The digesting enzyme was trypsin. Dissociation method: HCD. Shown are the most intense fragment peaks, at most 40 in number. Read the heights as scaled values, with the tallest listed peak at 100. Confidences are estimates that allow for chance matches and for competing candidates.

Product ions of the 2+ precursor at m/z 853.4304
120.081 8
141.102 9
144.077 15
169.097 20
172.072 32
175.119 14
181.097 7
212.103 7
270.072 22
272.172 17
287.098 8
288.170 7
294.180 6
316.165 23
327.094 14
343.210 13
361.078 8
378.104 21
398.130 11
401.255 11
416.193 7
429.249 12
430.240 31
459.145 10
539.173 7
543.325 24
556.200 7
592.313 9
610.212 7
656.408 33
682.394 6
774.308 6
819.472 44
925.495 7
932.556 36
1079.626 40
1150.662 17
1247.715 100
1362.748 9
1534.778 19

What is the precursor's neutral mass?
Neutral mass: 1704.846 Da; formula: (m/z − 1.00728) × 2.

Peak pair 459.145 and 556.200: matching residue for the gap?
The gap is 97.055, which matches proline (P), residue mass 97.053.

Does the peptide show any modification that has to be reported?
Yes. On the peptide: carbamylation on the N-terminus.

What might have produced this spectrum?
1. [+43.0058]-QDGDPAFLYLLSAPR	99%

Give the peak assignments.
y(11) 1247.715 | y(7) 819.472 | y(9) 1079.626 | y(8) 932.556 | y(6) 656.408 | b(1) 172.072 | y(4) 430.240 | y(5) 543.325 | int(PAF) 316.165 | b(2)-NH3 270.072 | int(PA) 169.097 | y(14) 1534.778 | y(2) 272.172 | y(10) 1150.662 | a(1) 144.077 | b(3)-NH3 327.094 | y(1) 175.119 | y(3) 343.210 | int(PAFL) 429.249 | b(4) 459.145 | int(PAFLY) 592.313 | y(12) 1362.748 | int(PA-CO) 141.102 | b(2) 287.098 | imm. F 120.081 | b(6)-NH3 610.212 | b(5) 556.200 | b(5)-NH3 539.173 | b(7) 774.308